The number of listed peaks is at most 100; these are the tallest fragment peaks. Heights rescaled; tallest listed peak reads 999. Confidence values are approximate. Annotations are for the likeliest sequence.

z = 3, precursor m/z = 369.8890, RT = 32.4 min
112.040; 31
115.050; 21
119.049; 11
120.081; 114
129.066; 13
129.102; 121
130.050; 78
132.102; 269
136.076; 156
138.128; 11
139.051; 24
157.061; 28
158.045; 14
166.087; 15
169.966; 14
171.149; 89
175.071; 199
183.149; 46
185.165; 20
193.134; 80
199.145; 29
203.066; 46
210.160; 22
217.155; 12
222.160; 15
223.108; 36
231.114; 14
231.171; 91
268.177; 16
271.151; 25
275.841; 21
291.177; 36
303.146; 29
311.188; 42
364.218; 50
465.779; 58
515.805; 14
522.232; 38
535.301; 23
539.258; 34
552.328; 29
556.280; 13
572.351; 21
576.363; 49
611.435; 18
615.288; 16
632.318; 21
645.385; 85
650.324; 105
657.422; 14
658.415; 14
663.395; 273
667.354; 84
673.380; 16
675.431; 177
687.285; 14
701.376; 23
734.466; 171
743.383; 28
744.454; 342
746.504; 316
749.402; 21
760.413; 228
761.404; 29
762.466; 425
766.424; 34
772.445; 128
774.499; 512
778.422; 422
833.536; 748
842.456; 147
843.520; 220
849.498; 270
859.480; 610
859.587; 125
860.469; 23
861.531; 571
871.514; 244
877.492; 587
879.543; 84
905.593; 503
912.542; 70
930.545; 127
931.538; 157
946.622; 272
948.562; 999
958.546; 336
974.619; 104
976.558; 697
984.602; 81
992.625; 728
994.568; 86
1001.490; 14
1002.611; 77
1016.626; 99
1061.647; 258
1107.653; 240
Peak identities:
y1 132.102
imm. Y 136.076
a2 175.071
b2 203.066
y2 231.171
b4 522.232
internal SYRK 535.301
internal YRKK 576.363
b5-H2O 632.318
b5 650.324
b6-H2O 760.413
b6 778.422
a7 849.498
b7-H2O 859.480
b7-NH3 860.469
b7 877.492
y7 905.593
a8 948.562
b8-H2O 958.546
y8-H2O 974.619
b8 976.558
y8 992.625
p 1107.653
Call: DSYRKKVVL
Estimated probability: 0.99
Precursor mass error: +0.3 ppm
Matched intensity: 48%
Backbone bonds with an ion: 7 of 8
Observed mass: 1106.645 Da
Residues whose order the peaks leave open: Y3-R4

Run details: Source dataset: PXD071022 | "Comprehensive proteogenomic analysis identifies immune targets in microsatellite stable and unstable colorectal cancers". In terms of species, the sample is from Homo sapiens. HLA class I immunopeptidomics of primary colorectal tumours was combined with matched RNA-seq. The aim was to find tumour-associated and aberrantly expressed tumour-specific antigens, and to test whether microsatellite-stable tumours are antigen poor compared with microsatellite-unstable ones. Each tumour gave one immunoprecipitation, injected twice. The sample: material: primary tumor tissue (colon); clinical group: colorectal adenocarcinoma; extract: HLA class I peptides (W6/32 immunoprecipitation). No protease was added before measurement. MS instrument: Orbitrap Ascend.